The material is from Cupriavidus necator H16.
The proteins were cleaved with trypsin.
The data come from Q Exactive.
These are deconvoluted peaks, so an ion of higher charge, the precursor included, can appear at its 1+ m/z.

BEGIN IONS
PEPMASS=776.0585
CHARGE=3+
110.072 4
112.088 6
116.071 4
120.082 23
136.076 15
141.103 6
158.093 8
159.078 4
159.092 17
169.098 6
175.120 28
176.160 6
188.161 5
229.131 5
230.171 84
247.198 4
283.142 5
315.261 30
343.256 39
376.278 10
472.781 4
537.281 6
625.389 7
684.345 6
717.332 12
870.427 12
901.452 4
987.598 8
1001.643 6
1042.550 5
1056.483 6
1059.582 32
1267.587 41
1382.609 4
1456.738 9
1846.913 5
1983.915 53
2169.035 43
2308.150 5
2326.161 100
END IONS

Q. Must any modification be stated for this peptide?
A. Modified: yes (a TMT 6/10/11-plex tag on the N-terminus).

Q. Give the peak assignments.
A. 175.12: y_1 +R | 537.28: y_5 | 684.35: y_6 +F | 870.43: y_7 +W | 1056.48: y_9 +GE | 1267.59: y_11 +PN | 1382.61: y_12 +D | 1983.92: y_17 | 343.26: b_1 +(+229.16)-I | 625.39: b_4 +PAN | 472.78: b_6 2+ +YR | 1059.58: b_7 +D | 1456.74: b_11 | 1846.91: b_14 +WFG | 158.09: y_1-NH3 | 229.13: y_2-NH3 | 1042.55: b_7-NH3 | 315.26: a_1 | 2326.16: precursor | 141.10: int PA-CO | 159.08: int SA | 169.10: int PA | 283.14: int PAN | 717.33: int PANYRD | 112.09: imm(R-NH3) | 120.08: imm(F) | 136.08: imm(Y) | 159.09: imm(W) | 230.17: intact tag

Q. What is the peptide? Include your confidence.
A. (+229.16)-IPANYRDPNGEWFGFSAR [99%]

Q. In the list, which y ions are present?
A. y1, y5, y6, y7, y9, y11, y12 and y17.

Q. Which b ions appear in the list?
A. b1, b4, b6, b7, b11 and b14.

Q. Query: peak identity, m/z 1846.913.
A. The signal at m/z 1846.913 is annotated b_14: the first 14 residues (IPANYRDPNGEWFG), charge 1+.

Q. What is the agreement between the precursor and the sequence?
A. Calculation gives m/z 776.0571, hence an error of +1.9 ppm.